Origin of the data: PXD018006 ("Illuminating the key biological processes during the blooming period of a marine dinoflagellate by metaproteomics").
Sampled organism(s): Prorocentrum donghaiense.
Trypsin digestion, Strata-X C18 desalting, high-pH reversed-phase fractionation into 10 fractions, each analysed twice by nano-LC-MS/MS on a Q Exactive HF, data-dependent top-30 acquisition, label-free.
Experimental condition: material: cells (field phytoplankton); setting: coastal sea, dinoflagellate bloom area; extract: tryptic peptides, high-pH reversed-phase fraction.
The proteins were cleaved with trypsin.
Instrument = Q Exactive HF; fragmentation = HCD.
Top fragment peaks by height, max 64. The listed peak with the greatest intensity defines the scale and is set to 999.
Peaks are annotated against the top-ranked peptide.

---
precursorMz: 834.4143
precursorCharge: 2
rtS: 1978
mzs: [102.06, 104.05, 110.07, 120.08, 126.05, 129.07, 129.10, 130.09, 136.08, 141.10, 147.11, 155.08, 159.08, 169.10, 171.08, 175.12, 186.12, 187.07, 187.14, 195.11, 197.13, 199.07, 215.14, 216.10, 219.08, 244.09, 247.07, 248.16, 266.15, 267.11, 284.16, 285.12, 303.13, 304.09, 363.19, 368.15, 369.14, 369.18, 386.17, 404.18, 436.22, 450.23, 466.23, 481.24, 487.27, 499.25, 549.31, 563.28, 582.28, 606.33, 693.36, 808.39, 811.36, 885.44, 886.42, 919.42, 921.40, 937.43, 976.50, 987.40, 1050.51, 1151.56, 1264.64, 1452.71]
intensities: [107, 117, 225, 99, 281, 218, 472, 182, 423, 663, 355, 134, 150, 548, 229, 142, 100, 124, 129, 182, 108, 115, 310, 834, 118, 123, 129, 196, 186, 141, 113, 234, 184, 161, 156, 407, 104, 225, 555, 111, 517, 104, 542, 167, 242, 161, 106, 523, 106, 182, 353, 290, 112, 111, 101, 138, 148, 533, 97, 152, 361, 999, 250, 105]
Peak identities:
  147.11 y1+ +K
  248.16 y2+ +T
  436.22 y4+ +GM
  549.31 y5+ +I
  606.33 y6+ +G
  693.36 y7+ +S
  808.39 y8+ +D
  937.43 y9+ +E
  1050.51 y10+ +I
  1151.56 y11+ +T
  1264.64 y12+ +I
  1452.71 y14+ +ST
  216.10 b2+ +TN
  303.13 b3+ +S
  404.18 b4+ +T
  129.10 y1-H2O+
  130.09 y1-NH3+
  919.42 y9-H2O+
  199.07 b2-NH3+
  285.12 b3-H2O+
  386.17 b4-H2O+
  499.25 b5-H2O+
  187.14 int TI-CO
  197.13 int TI-H2O
  215.14 int TI
  102.06 immonium E
  104.05 immonium M
Putative peptide: TNSTITIEDSGIGMTK
ID confidence: 99%
Molecular formula: C68H118N18O28S
Calculated mass: 1666.8084 Da
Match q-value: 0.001
Observed mass: 1666.814 Da
Order not fixed by the main ion series: T1-N2, G13-M14